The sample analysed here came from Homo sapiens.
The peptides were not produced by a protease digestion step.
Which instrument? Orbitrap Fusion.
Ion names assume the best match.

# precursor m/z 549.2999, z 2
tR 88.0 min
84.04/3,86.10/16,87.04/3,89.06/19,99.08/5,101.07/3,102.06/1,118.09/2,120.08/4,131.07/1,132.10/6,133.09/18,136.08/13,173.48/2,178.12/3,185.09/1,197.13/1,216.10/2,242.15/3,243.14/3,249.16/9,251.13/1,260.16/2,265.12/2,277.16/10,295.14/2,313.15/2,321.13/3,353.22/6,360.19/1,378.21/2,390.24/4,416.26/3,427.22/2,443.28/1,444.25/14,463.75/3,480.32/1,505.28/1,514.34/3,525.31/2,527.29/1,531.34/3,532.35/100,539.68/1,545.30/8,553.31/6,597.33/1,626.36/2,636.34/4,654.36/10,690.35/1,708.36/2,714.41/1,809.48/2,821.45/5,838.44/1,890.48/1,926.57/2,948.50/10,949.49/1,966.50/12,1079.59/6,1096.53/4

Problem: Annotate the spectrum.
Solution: 132.10: y1, 260.16: y2, 444.25: y4, 545.30: y5, 708.36: y6, 821.45: y7, 277.16: b2, 390.24: b3, 553.31: b4, 654.36: b5, 838.44: b7, 966.50: b8, 242.15: y2-H2O, 243.14: y2-NH3, 427.22: y4-NH3, 690.35: y6-H2O, 636.34: b5-H2O, 948.50: b8-H2O, 249.16: a2, 525.31: a4, 626.36: a5, 295.14: internal PSQ-H2O, 313.15: internal PSQ, 360.19: internal LYT-H2O, 378.21: internal LYT, 84.04: immonium Q-NH3, 86.10: immonium L/I, 101.07: immonium Q, 136.08: immonium Y

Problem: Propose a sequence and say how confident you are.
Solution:
- YLLYTPSQI (99%)

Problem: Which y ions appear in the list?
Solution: y1, y2, y4, y5, y6 and y7.